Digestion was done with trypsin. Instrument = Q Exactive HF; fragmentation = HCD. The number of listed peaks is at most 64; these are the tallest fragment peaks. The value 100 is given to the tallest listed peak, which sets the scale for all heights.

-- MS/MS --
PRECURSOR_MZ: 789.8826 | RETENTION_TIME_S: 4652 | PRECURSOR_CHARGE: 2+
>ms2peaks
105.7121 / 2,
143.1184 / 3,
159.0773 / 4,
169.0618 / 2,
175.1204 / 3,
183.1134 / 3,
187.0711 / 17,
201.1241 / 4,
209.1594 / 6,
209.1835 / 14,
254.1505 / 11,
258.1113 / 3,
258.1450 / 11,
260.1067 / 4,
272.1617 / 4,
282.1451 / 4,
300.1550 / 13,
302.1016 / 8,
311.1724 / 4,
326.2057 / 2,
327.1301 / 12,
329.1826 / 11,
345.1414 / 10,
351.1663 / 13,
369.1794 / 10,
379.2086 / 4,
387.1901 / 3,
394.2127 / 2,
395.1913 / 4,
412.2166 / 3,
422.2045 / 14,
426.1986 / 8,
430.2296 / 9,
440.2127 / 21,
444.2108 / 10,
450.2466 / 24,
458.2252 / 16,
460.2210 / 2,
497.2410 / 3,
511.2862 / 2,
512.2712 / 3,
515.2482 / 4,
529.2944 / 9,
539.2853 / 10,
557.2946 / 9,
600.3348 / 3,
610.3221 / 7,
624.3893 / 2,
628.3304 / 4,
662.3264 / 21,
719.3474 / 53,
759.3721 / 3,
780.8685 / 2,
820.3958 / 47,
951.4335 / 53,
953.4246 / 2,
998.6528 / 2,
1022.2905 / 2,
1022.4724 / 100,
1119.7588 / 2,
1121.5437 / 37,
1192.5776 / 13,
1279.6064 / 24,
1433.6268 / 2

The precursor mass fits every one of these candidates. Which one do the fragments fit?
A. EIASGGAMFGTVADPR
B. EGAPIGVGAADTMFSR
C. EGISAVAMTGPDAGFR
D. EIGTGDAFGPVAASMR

The answer is C, EGISAVAMTGPDAGFR. Matches among the b and y ions: 8 for A, 3 for B, 18 for C and 5 for D.

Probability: 0.99
Assignments: 159.0773: a2, 169.0618: b2-H2O, 175.1204: y1, 183.1134: internal IS-H2O, 187.0711: b2, 201.1241: internal IS, 258.1450: internal GIS, 272.1617: a3, 282.1451: b3-H2O, 300.1550: b3, 329.1826: internal GISA, 369.1794: b4-H2O, 379.2086: y3, 387.1901: b4, 430.2296: a5, 440.2127: b5-H2O, 450.2466: y4, 458.2252: b5, 529.2944: a6, 539.2853: b6-H2O, 557.2946: b6, 600.3348: a7, 610.3221: b7-H2O, 628.3304: b7, 662.3264: y6, 719.3474: y7, 759.3721: b8, 820.3958: y8, 951.4335: y9, 1022.4724: y10, 1121.5437: y11, 1192.5776: y12, 1279.6064: y13